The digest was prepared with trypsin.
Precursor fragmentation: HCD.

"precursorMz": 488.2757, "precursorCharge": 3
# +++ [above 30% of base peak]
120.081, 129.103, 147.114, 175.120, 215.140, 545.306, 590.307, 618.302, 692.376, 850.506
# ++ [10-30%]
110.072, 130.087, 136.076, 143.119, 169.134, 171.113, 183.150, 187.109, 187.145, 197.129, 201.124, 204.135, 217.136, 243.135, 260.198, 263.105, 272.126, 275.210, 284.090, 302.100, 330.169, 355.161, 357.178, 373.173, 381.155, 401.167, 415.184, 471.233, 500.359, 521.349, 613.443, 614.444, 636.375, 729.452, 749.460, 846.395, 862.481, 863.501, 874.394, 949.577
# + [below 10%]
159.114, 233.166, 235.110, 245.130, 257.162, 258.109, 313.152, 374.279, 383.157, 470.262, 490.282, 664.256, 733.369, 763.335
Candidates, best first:
#1 IEGDVVTLDFVKK	99%
Formula: C67H111N15O21
Calculated monoisotopic mass: 1461.8079 Da
Explained intensity: 44%
Bond coverage: 10 of 12
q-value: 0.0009
Order not shown by the fragments: I1-E2, G3-D4
Peak annotations: 120.081 (imm. F), 129.103 (y_1-H2O+), 130.087 (y_1-NH3+), 147.114 (y_1+), 215.140 (a_2+), 243.135 (b_2+), 272.126 (int(GDV)), 275.210 (y_2+), 284.090 (int(EGD-H2O)), 302.100 (int(EGD)), 330.169 (int(TLD)), 374.279 (y_3+), 401.167 (int(EGDV)), 415.184 (b_4+), 521.349 (y_4+), 636.375 (y_5+), 749.460 (y_6+), 850.506 (y_7+), 949.577 (y_8+)